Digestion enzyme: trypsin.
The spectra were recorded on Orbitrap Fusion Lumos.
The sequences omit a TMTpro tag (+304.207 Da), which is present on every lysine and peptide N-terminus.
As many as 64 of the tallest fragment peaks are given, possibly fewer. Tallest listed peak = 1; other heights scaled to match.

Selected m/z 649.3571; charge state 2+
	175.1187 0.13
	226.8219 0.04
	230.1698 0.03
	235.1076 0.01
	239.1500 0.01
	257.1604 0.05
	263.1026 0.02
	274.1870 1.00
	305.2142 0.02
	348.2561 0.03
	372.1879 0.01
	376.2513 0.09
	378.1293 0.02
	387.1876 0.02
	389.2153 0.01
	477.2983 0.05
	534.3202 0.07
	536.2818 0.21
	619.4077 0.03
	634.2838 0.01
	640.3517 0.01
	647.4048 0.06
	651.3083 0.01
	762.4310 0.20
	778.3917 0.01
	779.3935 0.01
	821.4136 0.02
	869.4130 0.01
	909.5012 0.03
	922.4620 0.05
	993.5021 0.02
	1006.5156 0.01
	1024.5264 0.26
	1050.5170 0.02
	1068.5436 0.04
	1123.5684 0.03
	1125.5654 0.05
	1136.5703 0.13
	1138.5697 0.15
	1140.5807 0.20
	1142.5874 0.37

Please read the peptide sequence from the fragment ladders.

Precursor (2+) at m/z 649.3571: neutral mass 1296.700 Da.

Start at 19.018 (water plus a proton) and follow the y series from the C-terminus:
y1 175.1187: +156.1009 = R
y2 274.1870: +99.0683 = V
y3 389.2153: +115.0283 = D
y4 536.2818: +147.0665 = F
y5 651.3083: +115.0265 = D
y7 821.4136: +170.1053 = maybe A + V, or G + L/I; order not shown
y8 922.4620: +101.0484 = T
How far from the last y ion to MH+? 375.24 = A with the terminal +304.21

We read the b series from the N-terminus, starting from a proton (1.007):
b1 376.2513: +375.2440 = A with the terminal +304.21
b2 477.2983: +101.0470 = T
b3 534.3202: +57.0219 = G
b4 647.4048: +113.0846 = L/I
b5 762.4310: +115.0262 = D
b6 909.5012: +147.0702 = F
b7 1024.5264: +115.0252 = D
How far from the last b ion to MH+ minus water? 255.17 = maybe R + V; order not shown

This spectrum was matched to ATGIDFDVR, which has a computed mass of 1296.700 Da. The masses do not tell L from I, so that choice is not read from the ladders.

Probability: 0.99
Peak labels:
175.1187  y1
235.1076  internal-DF-CO
257.1604  y2-NH3
263.1026  internal-DF
274.1870  y2
305.2142  tag ion
348.2561  a1
372.1879  y3-NH3
376.2513  b1
378.1293  internal-DFD
387.1876  internal-TGID
389.2153  y3
477.2983  b2
534.3202  b3
536.2818  y4
619.4077  a4
634.2838  y5-NH3
640.3517  p-H2O²⁺
647.4048  b4
651.3083  y5
762.4310  b5
821.4136  y7
909.5012  b6
922.4620  y8
1006.5156  b7-H2O
1024.5264  b7